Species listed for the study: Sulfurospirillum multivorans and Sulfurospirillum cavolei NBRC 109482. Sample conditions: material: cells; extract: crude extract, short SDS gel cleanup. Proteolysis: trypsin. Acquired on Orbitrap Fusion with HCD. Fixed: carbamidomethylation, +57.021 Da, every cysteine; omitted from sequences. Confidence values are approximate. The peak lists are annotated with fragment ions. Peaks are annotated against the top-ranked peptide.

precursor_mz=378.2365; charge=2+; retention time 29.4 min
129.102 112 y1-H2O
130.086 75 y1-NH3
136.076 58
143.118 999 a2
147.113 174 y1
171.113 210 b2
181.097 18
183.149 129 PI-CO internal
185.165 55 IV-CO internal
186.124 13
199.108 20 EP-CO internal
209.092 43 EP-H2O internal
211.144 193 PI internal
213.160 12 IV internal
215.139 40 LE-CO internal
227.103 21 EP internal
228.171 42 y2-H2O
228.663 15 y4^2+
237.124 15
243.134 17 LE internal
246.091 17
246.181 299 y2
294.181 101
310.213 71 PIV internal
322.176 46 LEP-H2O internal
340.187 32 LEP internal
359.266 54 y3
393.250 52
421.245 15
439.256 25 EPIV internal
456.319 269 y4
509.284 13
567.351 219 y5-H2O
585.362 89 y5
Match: GLEPIVK (0.99)
Modified residues: none
Elemental formula: C35H62N8O10
Calculated mass: 754.4589 Da
Intensity explained: 92%
Cleavages seen: 5 of 6
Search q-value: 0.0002
Protein match: DUF507 domain-containing protein (SMUL_2660, A0AA86AQK5)
Position in protein: 30-36
Species: Sulfurospirillum multivorans
Measured neutral mass: 754.458 Da